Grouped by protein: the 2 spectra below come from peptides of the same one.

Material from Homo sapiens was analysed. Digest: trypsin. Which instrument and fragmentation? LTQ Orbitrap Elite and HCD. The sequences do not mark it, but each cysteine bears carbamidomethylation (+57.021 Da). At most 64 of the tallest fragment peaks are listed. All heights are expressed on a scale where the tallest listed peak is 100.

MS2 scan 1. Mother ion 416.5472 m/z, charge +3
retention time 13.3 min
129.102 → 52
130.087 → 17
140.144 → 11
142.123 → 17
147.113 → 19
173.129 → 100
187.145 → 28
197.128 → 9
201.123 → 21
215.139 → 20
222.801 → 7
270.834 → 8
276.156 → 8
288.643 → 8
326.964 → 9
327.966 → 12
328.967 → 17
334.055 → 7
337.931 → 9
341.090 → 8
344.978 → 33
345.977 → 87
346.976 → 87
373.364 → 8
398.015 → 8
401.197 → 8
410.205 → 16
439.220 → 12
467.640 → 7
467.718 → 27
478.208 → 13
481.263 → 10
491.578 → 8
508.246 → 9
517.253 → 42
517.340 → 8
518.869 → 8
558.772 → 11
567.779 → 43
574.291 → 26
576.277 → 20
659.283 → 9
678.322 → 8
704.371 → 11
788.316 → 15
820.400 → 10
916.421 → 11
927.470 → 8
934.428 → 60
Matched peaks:
129.102 y1-H2O
130.087 y1-NH3
147.113 y1
187.145 a2
197.128 b2-H2O
215.139 b2
276.156 y2
288.643 y4++
401.197 y6-H2O++
410.205 y6++
439.220 y3
467.718 y7++
508.246 y8-H2O++
517.253 y8++
558.772 y9-H2O++
567.779 y9++
576.277 y4
704.371 y5
916.421 y7-H2O
934.428 y7
Match: ITVDDKHYQ(+0.98)K
Est. probability: 0.99
Not ruled out: none in contention

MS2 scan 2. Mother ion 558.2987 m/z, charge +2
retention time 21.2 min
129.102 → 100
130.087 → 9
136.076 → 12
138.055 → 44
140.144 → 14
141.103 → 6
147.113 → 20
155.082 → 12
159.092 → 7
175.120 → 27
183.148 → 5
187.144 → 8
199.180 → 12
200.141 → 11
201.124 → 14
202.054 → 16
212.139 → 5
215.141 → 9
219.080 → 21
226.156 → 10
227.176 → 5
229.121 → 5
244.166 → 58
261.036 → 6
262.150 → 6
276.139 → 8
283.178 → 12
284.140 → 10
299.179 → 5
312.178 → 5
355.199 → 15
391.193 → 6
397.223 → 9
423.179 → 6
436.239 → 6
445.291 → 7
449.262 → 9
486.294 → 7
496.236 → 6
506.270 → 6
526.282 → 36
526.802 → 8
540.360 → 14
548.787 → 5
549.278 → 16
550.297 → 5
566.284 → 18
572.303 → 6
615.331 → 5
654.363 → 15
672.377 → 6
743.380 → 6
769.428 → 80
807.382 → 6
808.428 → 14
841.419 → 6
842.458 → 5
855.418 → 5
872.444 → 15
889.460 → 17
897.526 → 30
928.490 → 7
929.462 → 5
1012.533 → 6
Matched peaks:
129.102 y1-H2O
130.087 y1-NH3
147.113 y1
155.082 b2-CH4SO
159.092 immonium W
219.080 b2
226.156 y2-H2O
244.166 y2
283.178 b3-CH4SO
355.199 y3-H2O
397.223 internal-PWI
449.262 y7++
486.294 y4
672.377 y5
769.428 y6
855.418 b7-NH3
872.444 b7
897.526 y7
Match: AM(+15.99)KPWIQ(+0.98)PK
Est. probability: 0.98
Not ruled out: none in contention

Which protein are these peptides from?
Alpha-S2-casein (CSN1S2, P02663, Bos taurus).

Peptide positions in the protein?
ITVDDKHYQK (86-95), AMKPWIQPK (204-212).

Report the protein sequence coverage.
In residues: 19 of 222, or 9%.